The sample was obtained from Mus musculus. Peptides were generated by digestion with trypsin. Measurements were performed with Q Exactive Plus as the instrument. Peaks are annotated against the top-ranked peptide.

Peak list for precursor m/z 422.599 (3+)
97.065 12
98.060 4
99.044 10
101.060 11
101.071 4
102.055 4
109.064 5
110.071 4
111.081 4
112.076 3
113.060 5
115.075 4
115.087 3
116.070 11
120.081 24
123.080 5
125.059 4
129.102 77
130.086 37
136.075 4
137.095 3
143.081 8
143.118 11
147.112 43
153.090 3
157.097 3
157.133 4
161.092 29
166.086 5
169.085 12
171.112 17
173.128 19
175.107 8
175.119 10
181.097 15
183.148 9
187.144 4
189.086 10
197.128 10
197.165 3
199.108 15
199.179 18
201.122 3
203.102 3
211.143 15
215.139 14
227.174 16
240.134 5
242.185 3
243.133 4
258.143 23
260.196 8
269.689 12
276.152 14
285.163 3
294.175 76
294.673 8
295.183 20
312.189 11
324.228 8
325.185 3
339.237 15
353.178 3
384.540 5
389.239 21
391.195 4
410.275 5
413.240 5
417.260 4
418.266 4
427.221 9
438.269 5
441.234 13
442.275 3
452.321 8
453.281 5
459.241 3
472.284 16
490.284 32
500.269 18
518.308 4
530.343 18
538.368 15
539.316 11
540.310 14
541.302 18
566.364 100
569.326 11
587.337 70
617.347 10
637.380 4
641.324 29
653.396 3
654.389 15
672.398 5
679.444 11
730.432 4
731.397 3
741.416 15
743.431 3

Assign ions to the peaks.
147.112: y1 | 276.152: y2 | 389.239: y3 | 490.284: y4 | 587.337: y5 | 294.175: y5(2+) | 453.281: b5 | 566.364: b6 | 679.444: b7 | 129.102: y1-H2O | 130.086: y1-NH3 | 258.143: y2-H2O | 569.326: y5-H2O | 538.368: a6 | 312.189: int(IPT) | 324.228: int(PLI) | 339.237: int(LKP) | 441.234: int(PTLE) | 452.321: int(LKPL) | 102.055: immonium E

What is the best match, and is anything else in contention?
- GGLKPLIPTLEK: very high, 99%